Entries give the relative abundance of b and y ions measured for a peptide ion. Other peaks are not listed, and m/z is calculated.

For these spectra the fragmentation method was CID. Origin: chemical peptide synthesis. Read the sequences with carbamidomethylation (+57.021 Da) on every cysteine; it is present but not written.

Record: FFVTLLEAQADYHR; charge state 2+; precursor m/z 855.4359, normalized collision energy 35
295.144  12 <b2>
312.178  9 <y2>
394.213  5 <b3>
475.241  45 <y3>
495.225  8 <y8^2>
495.260  8 <b4>
551.767  2 <y9^2>
590.268  58 <y4>
608.309  18 <y10^2>
608.344  18 <b5>
658.833  18 <y11^2>
661.305  54 <y5>
708.367  31 <y12^2>
721.428  16 <b6>
768.380  1 <b13^2>
781.902  6 <y13^2>
789.364  59 <y6>
850.471  1 <b7>
860.401  7 <y7>
921.508  14 <b8>
989.444  100 <y8>
1049.567  10 <b9>
1102.528  96 <y9>
1120.604  14 <b10>
1215.612  20 <y10>
1235.631  9 <b11>
1316.659  19 <y11>
1398.694  3 <b12>
1415.728  4 <y12>
1535.753  12 <b13>

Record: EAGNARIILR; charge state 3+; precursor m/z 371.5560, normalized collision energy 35
144.605  1 <y2^2>
175.119  14 <y1>
201.087  36 <b2>
201.147  36 <y3^2>
257.689  22 <y4^2>
258.108  8 <b3>
288.203  68 <y2>
300.148  1 <b6^2>
335.740  57 <y5^2>
356.690  3 <b7^2>
371.258  48 <y6^2>
372.151  2 <b4>
401.287  100 <y3>
413.233  1 <b8^2>
428.280  13 <y7^2>
456.791  47 <y8^2>
492.309  9 <y9^2>
514.371  34 <y4>
741.509  1 <y6>

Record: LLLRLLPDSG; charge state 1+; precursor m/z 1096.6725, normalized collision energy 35
340.259  1 <b3>
375.151  1 <y4>
488.235  1 <y5>
496.361  4 <b4>
601.319  1 <y6>
609.445  2 <b5>
722.529  5 <b6>
757.420  1 <y7>
819.581  1 <b7>
870.504  1 <y8>
934.608  100 <b8>
983.588  1 <y9>
1021.640  4 <b9>

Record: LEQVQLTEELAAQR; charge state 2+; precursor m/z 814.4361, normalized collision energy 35
243.134  3 <b2>
303.178  19 <y2>
371.193  29 <b3>
374.215  88 <y3>
445.252  88 <y4>
459.238  3 <y8^2>
470.261  26 <b4>
558.336  42 <y5>
579.809  1 <y10^2>
598.320  25 <b5>
629.344  1 <y11^2>
687.378  44 <y6>
693.373  47 <y12^2>
711.404  49 <b6>
757.894  10 <y13^2>
816.421  1 <y7>
917.469  100 <y8>
941.494  18 <b8>
1030.553  69 <y9>
1070.536  29 <b9>
1158.611  75 <y10>
1183.620  69 <b10>
1254.658  88 <b11>
1257.680  24 <y11>
1325.695  34 <b12>
1385.738  5 <y12>
1453.753  24 <b13>

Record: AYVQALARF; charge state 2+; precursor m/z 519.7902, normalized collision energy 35
166.086  7 <y1>
235.108  10 <b2>
289.176  2 <y5^2>
322.187  10 <y2>
334.176  7 <b3>
353.206  1 <y6^2>
393.224  13 <y3>
402.740  13 <y7^2>
437.251  100 <b8^2>
462.235  4 <b4>
484.272  1 <y8^2>
506.309  12 <y4>
533.272  5 <b5>
577.346  13 <y5>
646.356  9 <b6>
705.404  17 <y6>
717.393  6 <b7>
804.473  9 <y7>
873.494  26 <b8>

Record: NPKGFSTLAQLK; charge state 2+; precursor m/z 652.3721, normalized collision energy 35
212.103  1 <b2>
260.197  2 <y2>
316.164  1 <b6^2>
337.216  1 <y6^2>
340.198  2 <b3>
388.255  1 <y3>
397.219  2 <b4>
423.229  1 <b8^2>
454.266  1 <y8^2>
459.293  5 <y4>
522.777  1 <b10^2>
544.288  3 <b5>
546.824  100 <y10^2>
572.377  2 <y5>
579.319  1 <b11^2>
595.351  26 <y11^2>
631.320  1 <b6>
673.424  3 <y6>
732.367  1 <b7>
760.456  8 <y7>
845.452  2 <b8>
907.525  8 <y8>
916.489  2 <b9>
964.546  48 <y9>
1044.547  4 <b10>
1092.641  4 <y10>
1157.631  2 <b11>
1189.694  1 <y11>